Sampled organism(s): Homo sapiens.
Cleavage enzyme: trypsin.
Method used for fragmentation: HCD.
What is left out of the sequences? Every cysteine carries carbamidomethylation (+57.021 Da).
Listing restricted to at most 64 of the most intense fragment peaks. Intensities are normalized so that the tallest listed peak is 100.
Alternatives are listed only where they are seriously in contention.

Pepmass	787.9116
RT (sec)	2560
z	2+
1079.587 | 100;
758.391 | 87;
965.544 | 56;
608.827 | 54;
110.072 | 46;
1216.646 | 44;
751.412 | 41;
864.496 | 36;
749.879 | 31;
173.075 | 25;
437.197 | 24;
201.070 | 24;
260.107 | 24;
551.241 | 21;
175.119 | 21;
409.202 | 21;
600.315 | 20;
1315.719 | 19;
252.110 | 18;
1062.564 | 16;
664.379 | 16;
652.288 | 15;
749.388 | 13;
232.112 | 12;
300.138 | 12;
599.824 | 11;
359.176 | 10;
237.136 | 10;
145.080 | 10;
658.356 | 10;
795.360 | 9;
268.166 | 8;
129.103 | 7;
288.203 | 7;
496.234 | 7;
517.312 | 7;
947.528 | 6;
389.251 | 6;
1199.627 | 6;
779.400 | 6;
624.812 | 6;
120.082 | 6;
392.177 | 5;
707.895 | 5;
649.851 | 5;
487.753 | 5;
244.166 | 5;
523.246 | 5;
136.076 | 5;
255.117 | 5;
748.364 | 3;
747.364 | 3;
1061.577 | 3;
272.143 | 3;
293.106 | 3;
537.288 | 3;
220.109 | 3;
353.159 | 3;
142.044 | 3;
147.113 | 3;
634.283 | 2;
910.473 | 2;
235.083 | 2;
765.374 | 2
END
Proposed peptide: CVVHNTLSFQTLR (secure)
Calculated mass: 1573.8035 Da
Mass error: +3.3 ppm
Bonds covered: 12 of 12
Measured neutral mass: 1573.809 Da
Order taken from the database: none
Marked peaks:
175.119: y1
288.203: y2
389.251: y3
517.312: y4
664.379: y5
751.412: y6
864.496: y7
965.544: y8
1079.587: y9
1216.646: y10
608.827: y10²⁺
1315.719: y11
658.356: y11²⁺
707.895: y12²⁺
260.107: b2
359.176: b3
496.234: b4
947.528: y8-H2O
1061.577: y9-H2O
1062.564: y9-NH3
1199.627: y10-NH3
599.824: y10-H2O²⁺
600.315: y10-NH3²⁺
649.851: y11-NH3²⁺
232.112: a2
779.400: parent-NH3²⁺
237.136: VH internal
252.110: HN internal
353.159: HNT internal
110.072: Imm-H
120.082: Imm-F